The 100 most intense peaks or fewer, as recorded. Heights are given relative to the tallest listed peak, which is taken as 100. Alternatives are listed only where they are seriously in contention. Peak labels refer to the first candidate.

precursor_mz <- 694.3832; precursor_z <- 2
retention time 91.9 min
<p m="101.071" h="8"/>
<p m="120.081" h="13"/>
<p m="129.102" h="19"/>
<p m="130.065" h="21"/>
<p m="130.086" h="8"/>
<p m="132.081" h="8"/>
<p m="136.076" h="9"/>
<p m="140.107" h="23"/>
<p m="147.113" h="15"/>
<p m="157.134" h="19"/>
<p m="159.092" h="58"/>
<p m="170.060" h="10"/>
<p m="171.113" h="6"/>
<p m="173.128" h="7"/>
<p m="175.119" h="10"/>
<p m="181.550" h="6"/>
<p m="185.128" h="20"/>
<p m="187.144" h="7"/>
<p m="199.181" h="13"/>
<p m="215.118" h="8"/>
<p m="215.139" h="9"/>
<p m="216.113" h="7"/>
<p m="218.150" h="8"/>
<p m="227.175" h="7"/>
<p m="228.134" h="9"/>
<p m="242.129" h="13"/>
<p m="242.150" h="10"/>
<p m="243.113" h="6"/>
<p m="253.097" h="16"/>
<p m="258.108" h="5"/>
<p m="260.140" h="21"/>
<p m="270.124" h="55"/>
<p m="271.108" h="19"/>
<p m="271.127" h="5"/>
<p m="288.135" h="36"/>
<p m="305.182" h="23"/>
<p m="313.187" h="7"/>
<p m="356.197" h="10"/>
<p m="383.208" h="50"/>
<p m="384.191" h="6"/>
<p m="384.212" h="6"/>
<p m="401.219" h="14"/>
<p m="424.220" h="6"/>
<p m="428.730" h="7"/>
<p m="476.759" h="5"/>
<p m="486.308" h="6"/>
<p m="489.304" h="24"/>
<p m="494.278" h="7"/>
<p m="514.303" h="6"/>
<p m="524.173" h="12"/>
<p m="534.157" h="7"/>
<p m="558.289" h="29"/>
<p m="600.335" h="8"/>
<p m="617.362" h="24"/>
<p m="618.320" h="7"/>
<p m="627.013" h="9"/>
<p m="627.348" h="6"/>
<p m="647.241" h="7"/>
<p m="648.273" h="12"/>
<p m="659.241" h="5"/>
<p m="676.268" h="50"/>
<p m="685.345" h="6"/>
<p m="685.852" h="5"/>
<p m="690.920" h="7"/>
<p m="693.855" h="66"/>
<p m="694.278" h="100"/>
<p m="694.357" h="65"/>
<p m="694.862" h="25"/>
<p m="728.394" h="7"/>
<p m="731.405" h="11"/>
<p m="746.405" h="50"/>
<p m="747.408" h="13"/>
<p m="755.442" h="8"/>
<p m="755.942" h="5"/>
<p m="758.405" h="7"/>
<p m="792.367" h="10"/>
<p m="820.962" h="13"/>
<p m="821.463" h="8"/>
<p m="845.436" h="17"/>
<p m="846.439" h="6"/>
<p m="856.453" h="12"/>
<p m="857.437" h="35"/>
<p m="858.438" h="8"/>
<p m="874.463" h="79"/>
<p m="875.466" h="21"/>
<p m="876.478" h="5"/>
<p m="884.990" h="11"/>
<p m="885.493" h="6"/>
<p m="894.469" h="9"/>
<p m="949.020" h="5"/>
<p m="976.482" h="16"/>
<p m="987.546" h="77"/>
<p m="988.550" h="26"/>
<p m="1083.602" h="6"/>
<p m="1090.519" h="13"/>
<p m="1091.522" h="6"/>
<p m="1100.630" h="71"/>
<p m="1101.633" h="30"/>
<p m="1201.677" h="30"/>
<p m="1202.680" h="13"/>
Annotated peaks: y1 +K (147.113); y2 +A (218.150); y3 +S (305.182); y4 +K[+56.0262] (489.304); y5 +Q (617.362); y6 +E (746.405); y7 +Q (874.463); y8 +L (987.546); y8²⁺ (494.278); y9 +L (1100.630); y10 +T (1201.677); b2 +WT (288.135); b3 +L (401.219); b4 +L (514.303); y1-H2O (129.102); y1-NH3 (130.086); y5-NH3 (600.335); y6-H2O (728.394); y7-H2O (856.453); y7-NH3 (857.437); y7-H2O²⁺ (428.730); b2-H2O (270.124); b3-H2O (383.208); a2 (260.140); a4 (486.308); int. TL-CO (187.144); int. LL-CO (199.181); int. TL (215.139); int. LL (227.175); int. LQ (242.150); int. QE (258.108); int. QK[+56.0262] (313.187); imm(Q) (101.071); imm(W) (159.092); b2-H2O 13C (271.127); b3-H2O 13C (384.212); y6 13C (747.408); y7-NH3 13C (858.438); y7 13C (875.466); y8 13C (988.550); y9 13C (1101.633); y10 13C (1202.680)
Best candidate: WTLLQEQK[+56.0262]SAK
Confidence: 90%
Elemental formula: C63H102N16O19
Monoisotopic mass: 1386.7507 Da
Mass error: +0.8 ppm
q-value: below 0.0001

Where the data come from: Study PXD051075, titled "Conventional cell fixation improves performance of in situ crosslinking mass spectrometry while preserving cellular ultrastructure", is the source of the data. Species in the dataset: Escherichia coli and Homo sapiens. Sample details: strain: A549; material: cells; treatment: no fixation; dose: 1 mM labeling reagent; time: 30 min labeling; medium: Ham's F-12K with 10% FBS. Proteins were digested with trypsin. The instrument was Orbitrap Eclipse, and the fragmentation method was HCD.